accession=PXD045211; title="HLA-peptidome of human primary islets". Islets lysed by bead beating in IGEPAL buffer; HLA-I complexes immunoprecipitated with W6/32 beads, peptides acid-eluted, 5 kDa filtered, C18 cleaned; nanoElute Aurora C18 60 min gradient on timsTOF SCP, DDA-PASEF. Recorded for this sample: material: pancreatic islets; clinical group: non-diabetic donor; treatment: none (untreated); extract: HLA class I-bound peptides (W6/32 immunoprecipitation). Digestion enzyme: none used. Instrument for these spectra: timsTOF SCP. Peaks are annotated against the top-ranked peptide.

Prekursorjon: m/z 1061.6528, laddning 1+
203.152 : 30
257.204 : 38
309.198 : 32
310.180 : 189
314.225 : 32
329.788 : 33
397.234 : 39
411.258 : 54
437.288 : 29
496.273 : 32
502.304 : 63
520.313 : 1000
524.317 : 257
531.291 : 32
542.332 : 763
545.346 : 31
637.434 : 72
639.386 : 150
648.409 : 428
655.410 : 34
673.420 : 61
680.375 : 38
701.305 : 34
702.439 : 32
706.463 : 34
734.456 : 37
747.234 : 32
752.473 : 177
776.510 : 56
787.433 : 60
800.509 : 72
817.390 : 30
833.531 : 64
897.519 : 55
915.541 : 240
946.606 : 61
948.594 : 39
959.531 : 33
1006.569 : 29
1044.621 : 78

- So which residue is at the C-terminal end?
  K, lysine.

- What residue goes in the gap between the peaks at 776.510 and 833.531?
  The interval measures 57.021 and matches glycine (G), residue mass 57.021.

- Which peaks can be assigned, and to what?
  * 257.204 = KK internal
* 310.180 = y2
* 314.225 = GKK internal
* 502.304 = y4-H2O
* 520.313 = y4
* 524.317 = b5-H2O
* 542.332 = b5
* 639.386 = b6
* 648.409 = y5
* 734.456 = b7-H2O
* 752.473 = b7
* 776.510 = y6
* 833.531 = y7
* 897.519 = b8-H2O
* 915.541 = b8
* 946.606 = y8
* 1044.621 = prec-NH3

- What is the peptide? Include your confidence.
  DLGKKPIYK
Reliability: 0.99